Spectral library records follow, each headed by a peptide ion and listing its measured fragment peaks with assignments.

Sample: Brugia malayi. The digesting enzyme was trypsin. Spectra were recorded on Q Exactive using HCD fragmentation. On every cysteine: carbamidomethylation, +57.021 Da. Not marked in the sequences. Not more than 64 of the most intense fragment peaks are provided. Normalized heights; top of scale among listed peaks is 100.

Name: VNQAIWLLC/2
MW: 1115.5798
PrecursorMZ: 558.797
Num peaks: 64
101.071 9 immonium Q
102.055 4
110.071 10
116.016 10
120.080 22
129.101 6
130.064 10
130.085 3
132.076 3
132.080 3
133.042 20 immonium C(cam)
136.075 16
141.101 4
143.117 4
144.010 3
147.112 3
157.132 5
159.091 17 immonium W
162.021 29
169.096 4
172.107 3
175.118 4
179.047 100 y1
185.127 3
185.163 4
187.085 4
197.091 3 b2-NH3
199.179 5
200.102 7
201.122 7
213.158 3
214.117 10 b2
226.080 7
227.152 3
227.173 4
229.117 7
231.143 3
243.107 20
255.147 8
263.137 9
269.122 3
272.174 19
279.107 3
283.142 3
292.130 41 y2
297.117 5
300.168 18
313.184 5 int QAI
314.143 20 int NQA
325.148 4 b3-NH3
342.175 13 b3
351.164 3
371.204 3 int AIW
396.185 4 b4-NH3
405.213 6 y3
413.212 13 b4
413.252 8 int IWL
427.228 9 int NQAI
481.273 3
526.296 9 b5
591.292 13 y4
712.371 5 b6
808.432 3 b7-NH3
825.455 4 b7
ID confidence: firm

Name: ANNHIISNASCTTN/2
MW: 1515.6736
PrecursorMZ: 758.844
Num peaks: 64
105.066 14
110.071 91 immonium H
125.071 11
130.086 22
133.043 41 immonium C(cam)
133.061 84 y1
136.087 22
141.066 10 int AS-H2O
153.066 13
157.097 11
159.076 12 int AS
164.082 18
171.076 19
175.107 21 int TT-CO
185.092 45 int TT-H2O
186.087 24 b2
199.071 14
202.082 21 int SN
203.102 24 int TT
207.087 10
216.098 16 y2-H2O
217.081 32 y2-NH3
223.155 15 int HI-CO
224.114 18 int NH-CO
234.108 65 y2
235.082 13
240.097 10
246.119 11
248.069 11 int SC
251.150 13 int HI
252.109 21 int NH
262.085 10 int CT
273.119 26 int SNA
299.134 18
317.144 12 y3-H2O
335.155 15 y3
345.122 12
365.193 11 int NHI
375.140 12
392.167 30
409.194 94 a4
420.161 16 b4-NH3
437.188 100 b4
468.238 17 b9 2+
495.186 11 y4
505.251 19
511.754 10 b10 2+
522.277 45 a5
533.246 17 b5-NH3
550.273 83 b5
586.395 11
587.782 11
596.788 10
663.356 60 b6
683.810 33 b13-H2O 2+
732.377 13 b7-H2O
740.832 17
750.387 15 b7
864.431 22 b8
935.468 36 b9
1004.489 15 b10-H2O
1022.500 22 b10
1182.530 16 b11
1283.578 12 b12
ID confidence: firm

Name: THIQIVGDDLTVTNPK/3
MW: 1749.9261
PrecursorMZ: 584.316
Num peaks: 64
101.071 9 immonium Q
110.071 21 immonium H
120.081 11
122.071 5
127.050 9
129.066 4
129.102 24 y1-H2O
130.086 11 y1-NH3
136.075 6
145.060 9 int GD-CO
147.112 19 y1
166.061 9
167.092 11
173.055 14 int GD
173.128 32 int TV-CO
183.112 6 int TV-H2O
185.164 5
195.087 23
197.128 6 int LT-H2O
201.123 24 int TV
211.118 6 a2
214.154 5 int IQ-CO
215.138 6 int LT
216.097 9 int TN
221.103 8 b2-H2O
222.087 13
223.155 6 int HI-CO
226.154 19 y2-H2O
239.113 100 b2
242.149 17 int IQ
243.133 6
244.165 90 y2
251.149 6 int HI
256.092 5
284.160 5
288.082 15 int GDD
296.159 5
312.154 5
313.186 6
334.187 7 b3-H2O
341.181 12 y3-NH3
352.197 56 b3
355.233 5 int IQI
358.207 17 y3
361.198 5
369.223 8
372.223 5
387.150 10 int VGDD
407.205 13
442.227 5 y4-NH3
452.260 5 a4
459.255 40 y4
480.255 54 b4
558.323 38 y5
565.343 9 a5
578.310 5 p-H2O 3+
593.338 47 b5
659.370 63 y6
692.406 19 b6
772.453 7 y7
813.406 8
979.482 31 b9
1059.529 10 y10
1092.563 5 b10
ID confidence: firm